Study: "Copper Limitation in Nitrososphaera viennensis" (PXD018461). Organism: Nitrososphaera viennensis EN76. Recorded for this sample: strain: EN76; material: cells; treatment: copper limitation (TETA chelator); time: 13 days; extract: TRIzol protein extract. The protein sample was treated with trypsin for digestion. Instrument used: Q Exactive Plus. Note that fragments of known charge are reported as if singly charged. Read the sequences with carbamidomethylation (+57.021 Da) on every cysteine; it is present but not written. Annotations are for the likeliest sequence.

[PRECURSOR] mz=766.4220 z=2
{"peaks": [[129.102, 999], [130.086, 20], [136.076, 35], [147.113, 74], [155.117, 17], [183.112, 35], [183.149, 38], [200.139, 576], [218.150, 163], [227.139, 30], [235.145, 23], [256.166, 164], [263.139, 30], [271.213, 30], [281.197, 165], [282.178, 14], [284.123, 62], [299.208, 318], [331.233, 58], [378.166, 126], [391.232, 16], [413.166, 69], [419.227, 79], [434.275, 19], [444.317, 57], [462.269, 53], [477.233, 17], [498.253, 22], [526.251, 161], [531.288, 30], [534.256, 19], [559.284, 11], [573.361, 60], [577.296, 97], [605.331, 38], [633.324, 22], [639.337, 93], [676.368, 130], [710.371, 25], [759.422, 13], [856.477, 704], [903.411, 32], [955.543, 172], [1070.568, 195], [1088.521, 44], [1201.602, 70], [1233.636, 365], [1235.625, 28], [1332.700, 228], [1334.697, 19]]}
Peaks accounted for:
147.113 y1 +K
218.150 y2 +A
331.233 y3 +I
444.317 y4 +L
573.361 y5 +E
759.422 y7 +AD
856.477 y8 +P
955.543 y9 +V
1070.568 y10 +D
1233.636 y11 +Y
1332.700 y12 +V
200.139 b2 +AK
299.208 b3 +V
462.269 b4 +Y
577.296 b5 +D
676.368 b6 +V
1088.521 b10
1201.602 b11 +L
129.102 y1-H2O
130.086 y1-NH3
183.112 b2-NH3
281.197 b3-H2O
282.178 b3-NH3
559.284 b5-H2O
271.213 a3
434.275 a4
235.145 int. VY-CO
263.139 int. VY
284.123 int. PAD
378.166 int. VYD
391.232 int. KVY
413.166 int. PADE
477.233 int. VYDV
526.251 int. PADEL
639.337 int. PADELI
136.076 imm. Y
Peptide call: AKVYDVPADELIAK
Probability correct: 99%
Mods: none; Monoisotopic mass: 1530.8294 Da; Error: +0.1 ppm; Backbone bonds with an ion: 11 of 13; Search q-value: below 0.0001; Protein's organism: Nitrososphaera viennensis; Measured neutral mass: 1530.829 Da